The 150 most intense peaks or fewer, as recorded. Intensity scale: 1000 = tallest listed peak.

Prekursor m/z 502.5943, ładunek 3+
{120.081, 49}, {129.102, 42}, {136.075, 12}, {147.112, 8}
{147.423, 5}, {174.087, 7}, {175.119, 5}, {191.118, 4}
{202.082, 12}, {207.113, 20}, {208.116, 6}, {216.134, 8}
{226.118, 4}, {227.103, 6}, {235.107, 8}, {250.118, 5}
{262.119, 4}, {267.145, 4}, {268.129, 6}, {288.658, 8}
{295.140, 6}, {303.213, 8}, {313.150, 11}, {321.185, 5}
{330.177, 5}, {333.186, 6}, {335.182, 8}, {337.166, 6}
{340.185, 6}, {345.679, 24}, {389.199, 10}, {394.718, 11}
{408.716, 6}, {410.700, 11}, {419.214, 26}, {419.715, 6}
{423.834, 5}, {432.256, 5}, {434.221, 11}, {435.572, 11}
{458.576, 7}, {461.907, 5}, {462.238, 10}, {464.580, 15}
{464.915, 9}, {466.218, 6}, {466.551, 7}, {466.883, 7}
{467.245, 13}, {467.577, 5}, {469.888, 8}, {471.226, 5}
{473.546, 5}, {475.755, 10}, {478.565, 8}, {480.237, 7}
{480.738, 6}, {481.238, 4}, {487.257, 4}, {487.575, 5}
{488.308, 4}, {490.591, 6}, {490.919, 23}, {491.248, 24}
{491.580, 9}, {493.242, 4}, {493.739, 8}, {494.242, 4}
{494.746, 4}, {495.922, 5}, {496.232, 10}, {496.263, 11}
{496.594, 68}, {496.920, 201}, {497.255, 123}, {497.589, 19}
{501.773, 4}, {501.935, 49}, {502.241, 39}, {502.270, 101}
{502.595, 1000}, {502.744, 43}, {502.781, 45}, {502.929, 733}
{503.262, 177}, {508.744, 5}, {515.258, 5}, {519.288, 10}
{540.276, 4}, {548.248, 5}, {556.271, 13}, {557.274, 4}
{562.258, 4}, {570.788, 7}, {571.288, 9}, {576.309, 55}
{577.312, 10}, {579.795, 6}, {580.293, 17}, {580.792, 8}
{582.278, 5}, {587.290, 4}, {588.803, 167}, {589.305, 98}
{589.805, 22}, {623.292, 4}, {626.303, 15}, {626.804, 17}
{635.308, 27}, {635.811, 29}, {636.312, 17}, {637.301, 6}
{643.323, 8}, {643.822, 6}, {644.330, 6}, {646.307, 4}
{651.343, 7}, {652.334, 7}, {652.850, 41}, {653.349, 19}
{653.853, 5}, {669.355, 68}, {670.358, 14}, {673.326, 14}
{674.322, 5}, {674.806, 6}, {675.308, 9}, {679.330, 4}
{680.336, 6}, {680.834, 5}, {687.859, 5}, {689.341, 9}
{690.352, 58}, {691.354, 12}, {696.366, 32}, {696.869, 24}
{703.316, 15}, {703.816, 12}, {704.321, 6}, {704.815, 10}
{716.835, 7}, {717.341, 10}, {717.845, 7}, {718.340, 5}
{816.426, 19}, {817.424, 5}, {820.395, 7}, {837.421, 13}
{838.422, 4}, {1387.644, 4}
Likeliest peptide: NSKPELFNGSERK 99%
Mods: none
Formula: C64H104N20O22
Calculated mass: 1504.7634 Da
Mass error: -1.5 ppm
Intensity explained: 79%
Stretches of unproven order: none
Ions assigned: 502.60 is parent^3+; 502.93 is parent^3+ isotope; 496.92 is parent-NH3^3+; 503.26 is parent^3+ 2nd isotope; 588.80 is y10^2+; 497.26 is parent-NH3^3+ isotope; 589.31 is y10^2+ isotope; 669.36 is b6; 496.59 is parent-H2O^3+; 690.35 is y6; 576.31 is y5; 120.08 is imm(F); 129.10 is y1-H2O; 652.85 is y11^2+; 696.37 is y12^2+; 419.21 is y7^2+; 345.68 is y6^2+; 696.87 is y12^2+ isotope; 589.81 is y10^2+ 2nd isotope; 497.59 is parent-NH3^3+ 2nd isotope; 653.35 is y11^2+ isotope; 816.43 is b7; 580.29 is y10-NH3^2+; 464.58 is y12^3+; 670.36 is b6 isotope; 673.33 is y6-NH3; 556.27 is b5; 837.42 is y7; 467.25 is y8-NH3^2+; 202.08 is b2; 691.35 is y6 isotope; 410.70 is y7-NH3^2+; 313.15 is b3-NH3; 435.57 is y11^3+; 577.31 is y5 isotope; 519.29 is y4; 475.76 is y8^2+; 464.92 is y12^3+ isotope; 303.21 is y2; 580.79 is y10-NH3^2+ isotope; 335.18 is b6^2+; 288.66 is y5^2+; 147.11 is y1; 216.13 is SK internal; 651.34 is b6-H2O; 652.33 is b6-NH3; 820.40 is y7-NH3; 174.09 is a2; 579.80 is y10-H2O^2+; 337.17 is y6-NH3^2+; 227.10 is PE internal; 419.72 is y7^2+ isotope; 408.72 is b7^2+; 340.19 is PEL internal; 680.34 is b12^2+; 817.42 is b7 isotope; 687.86 is y12-NH3^2+; 653.85 is y11^2+ 2nd isotope; 432.26 is y3; 330.18 is b3; 680.83 is b12^2+ isotope; 262.12 is FN internal; 487.26 is PELF internal; 557.27 is b5 isotope; 540.28 is y9^2+; 838.42 is y7 isotope

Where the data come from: The sample: run type: standard. Fragmentation: HCD. No biological sample was used; the peptides were synthesised.